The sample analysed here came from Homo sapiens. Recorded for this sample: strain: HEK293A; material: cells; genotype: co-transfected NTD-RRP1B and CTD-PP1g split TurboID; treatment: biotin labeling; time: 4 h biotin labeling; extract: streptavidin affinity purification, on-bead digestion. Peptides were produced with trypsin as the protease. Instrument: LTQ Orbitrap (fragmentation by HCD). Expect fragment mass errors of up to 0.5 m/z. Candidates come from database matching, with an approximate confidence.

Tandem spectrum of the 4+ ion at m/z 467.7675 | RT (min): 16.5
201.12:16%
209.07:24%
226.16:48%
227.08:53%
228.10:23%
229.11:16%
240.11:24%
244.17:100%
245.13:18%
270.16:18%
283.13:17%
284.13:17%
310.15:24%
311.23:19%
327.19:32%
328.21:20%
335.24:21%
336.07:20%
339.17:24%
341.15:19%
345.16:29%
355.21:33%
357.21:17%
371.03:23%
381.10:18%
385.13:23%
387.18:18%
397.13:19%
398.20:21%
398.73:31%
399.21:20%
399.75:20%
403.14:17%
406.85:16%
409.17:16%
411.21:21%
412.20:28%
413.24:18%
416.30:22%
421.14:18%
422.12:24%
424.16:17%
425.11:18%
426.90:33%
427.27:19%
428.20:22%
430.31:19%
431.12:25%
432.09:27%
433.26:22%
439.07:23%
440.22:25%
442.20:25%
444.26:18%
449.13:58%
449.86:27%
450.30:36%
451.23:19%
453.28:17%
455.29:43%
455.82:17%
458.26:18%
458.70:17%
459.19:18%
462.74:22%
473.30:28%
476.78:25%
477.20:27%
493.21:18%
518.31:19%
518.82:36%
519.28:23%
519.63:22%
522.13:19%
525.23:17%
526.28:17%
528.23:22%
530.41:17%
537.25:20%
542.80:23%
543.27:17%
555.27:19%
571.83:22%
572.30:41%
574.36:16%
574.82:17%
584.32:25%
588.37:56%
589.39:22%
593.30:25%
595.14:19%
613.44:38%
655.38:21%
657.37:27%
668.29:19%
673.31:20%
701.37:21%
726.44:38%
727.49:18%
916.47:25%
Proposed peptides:
  LGKKVEAPETNIDKTPK	0.99
Modified residues: none | Molecular formula: C82H142N22O27 | Calculated monoisotopic mass: 1867.0415 Da | Precursor error: -0.3 ppm | Matched intensity: 23% | Cleavages seen: 11 of 16 | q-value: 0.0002 | From protein: Zinc finger CCCH domain-containing protein 11A (ZC3H11A, O75152) | Position in protein: 307-323
Ion assignments: y2-H2O 226.16 | y2 244.17 | y3 345.16 | b8++ 412.20 | b4 427.27 | y4 473.30 | b9++ 476.78 | b5 526.28 | y10++ 572.30 | b11++ 584.32 | y5 588.37 | y5 isotope 589.39 | b6 655.38 | y6 701.37 | b7 726.44 | b7 isotope 727.49 | y8 916.47